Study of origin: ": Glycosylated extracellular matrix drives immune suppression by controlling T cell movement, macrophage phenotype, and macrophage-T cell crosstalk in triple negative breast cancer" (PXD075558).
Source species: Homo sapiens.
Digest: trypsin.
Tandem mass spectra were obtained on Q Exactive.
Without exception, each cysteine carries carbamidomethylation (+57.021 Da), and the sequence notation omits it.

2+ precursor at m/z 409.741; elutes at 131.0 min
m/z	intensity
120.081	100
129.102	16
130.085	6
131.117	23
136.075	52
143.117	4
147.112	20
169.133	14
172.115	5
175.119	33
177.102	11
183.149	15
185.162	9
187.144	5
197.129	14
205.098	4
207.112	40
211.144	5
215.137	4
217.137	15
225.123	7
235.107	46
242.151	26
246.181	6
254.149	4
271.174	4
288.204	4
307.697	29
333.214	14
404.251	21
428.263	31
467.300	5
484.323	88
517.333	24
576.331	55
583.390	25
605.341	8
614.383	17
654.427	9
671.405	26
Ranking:
  FGPALSVK	0.65
  FGPLASVK	0.20
Observed mass: 817.467 Da
Peak identities, assuming the first: 120.081 = immonium F | 129.102 = y1-H2O | 130.085 = y1-NH3 | 147.112 = y1 | 177.102 = a2 | 205.098 = b2 | 215.137 = y4-NH3(2+) | 246.181 = y2 | 307.697 = y6(2+) | 333.214 = y3 | 517.333 = y5 | 614.383 = y6 | 671.405 = y7